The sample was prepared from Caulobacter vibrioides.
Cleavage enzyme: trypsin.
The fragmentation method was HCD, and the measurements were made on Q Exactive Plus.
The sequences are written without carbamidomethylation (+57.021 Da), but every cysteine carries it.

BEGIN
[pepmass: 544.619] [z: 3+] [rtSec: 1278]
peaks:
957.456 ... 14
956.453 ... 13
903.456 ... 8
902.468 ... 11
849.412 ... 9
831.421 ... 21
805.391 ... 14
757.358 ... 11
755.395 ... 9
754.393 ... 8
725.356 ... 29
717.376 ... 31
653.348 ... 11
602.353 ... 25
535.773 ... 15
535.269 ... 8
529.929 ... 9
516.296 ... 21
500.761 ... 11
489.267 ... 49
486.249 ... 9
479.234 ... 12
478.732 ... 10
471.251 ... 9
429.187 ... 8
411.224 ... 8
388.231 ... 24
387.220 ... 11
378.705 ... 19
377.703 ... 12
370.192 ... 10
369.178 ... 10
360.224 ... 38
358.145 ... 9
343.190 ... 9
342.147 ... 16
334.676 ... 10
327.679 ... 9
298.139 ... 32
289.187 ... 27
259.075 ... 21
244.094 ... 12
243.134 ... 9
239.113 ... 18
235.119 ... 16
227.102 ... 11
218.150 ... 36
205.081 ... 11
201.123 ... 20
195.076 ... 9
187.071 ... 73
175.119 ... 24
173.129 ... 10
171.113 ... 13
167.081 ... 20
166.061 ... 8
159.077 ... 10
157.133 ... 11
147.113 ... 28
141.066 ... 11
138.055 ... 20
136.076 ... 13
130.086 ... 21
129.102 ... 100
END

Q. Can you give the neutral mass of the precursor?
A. The calculation (m/z − 1.00728) × 3 returns 1630.835 Da.

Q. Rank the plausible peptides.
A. KMKDLNANDLEAAAK (confidence 0.99)

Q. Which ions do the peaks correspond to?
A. 129.102 -> y1-H2O, 130.086 -> y1-NH3, 147.113 -> y1, 201.123 -> y2-NH3, 218.150 -> y2, 243.134 -> b4-H2O 2+, 289.187 -> y3, 360.224 -> y4, 471.251 -> y5-H2O, 489.267 -> y5, 602.353 -> y6, 717.376 -> y7, 831.421 -> y8

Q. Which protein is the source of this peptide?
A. Large ribosomal subunit protein uL11 (rplK, B8H0P4), residues 113 to 127.

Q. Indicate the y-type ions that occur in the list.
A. y1, y2, y3, y4, y5, y6, y7 and y8.